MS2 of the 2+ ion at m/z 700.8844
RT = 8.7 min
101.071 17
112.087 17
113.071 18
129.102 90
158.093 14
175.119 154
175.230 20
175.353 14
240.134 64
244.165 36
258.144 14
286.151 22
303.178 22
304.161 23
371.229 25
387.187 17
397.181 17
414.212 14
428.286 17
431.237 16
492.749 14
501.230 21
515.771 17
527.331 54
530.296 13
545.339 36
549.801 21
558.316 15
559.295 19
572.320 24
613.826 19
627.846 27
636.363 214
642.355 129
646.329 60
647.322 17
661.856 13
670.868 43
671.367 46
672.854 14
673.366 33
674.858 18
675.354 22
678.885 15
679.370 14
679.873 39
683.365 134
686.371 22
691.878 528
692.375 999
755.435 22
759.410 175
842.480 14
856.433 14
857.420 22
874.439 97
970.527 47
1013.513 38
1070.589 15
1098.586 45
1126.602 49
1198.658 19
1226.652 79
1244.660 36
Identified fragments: immonium Q = 101.071; immonium R-NH3 = 112.087; y1-NH3 = 158.093; y1 = 175.119; b2-H2O = 240.134; b2 = 258.144; y2-NH3 = 286.151; y2 = 303.178; b3 = 371.229; y3-NH3 = 414.212; y3 = 431.237; y8^2 = 515.771; b4 = 527.331; b9^2 = 549.801; y4 = 559.295; y9^2 = 572.320; b10^2 = 613.826; y10-NH3^2 = 627.846; y10^2 = 636.363; b5 = 642.355; y5 = 646.329; prec-H2O^2 = 691.878; prec-NH3^2 = 692.375; b6 = 755.435; y6 = 759.410; b7 = 842.480; y7-H2O = 856.433; y7-NH3 = 857.420; y7 = 874.439; b8 = 970.527; y8-NH3 = 1013.513; a9 = 1070.589; b9 = 1098.586; y9-NH3 = 1126.602; a10 = 1198.658; b10 = 1226.652
Proposed peptides: {"EKIRDLSQQQR": 0.99}
Modified residues: none; Molecular formula: C57H101N21O20; Calculated mass: 1399.7532 Da; Mass error: +0.8 ppm; Bonds covered: 10 of 10; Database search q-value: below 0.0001; Taxon: Akkermansia muciniphila; Order not shown by the fragments: none

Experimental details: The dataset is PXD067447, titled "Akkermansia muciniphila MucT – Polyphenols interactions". The sample analysed here came from Akkermansia muciniphila ATCC BAA-835. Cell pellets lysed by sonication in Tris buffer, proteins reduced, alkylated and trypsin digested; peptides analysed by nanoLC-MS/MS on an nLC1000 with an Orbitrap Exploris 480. The sample: strain: MucT (ATCC BAA-835); material: cells; medium: basal medium; treatment: vehicle control; time: 12 h. The proteins were cleaved with trypsin. Instrument and fragmentation method: Orbitrap Exploris 480, HCD.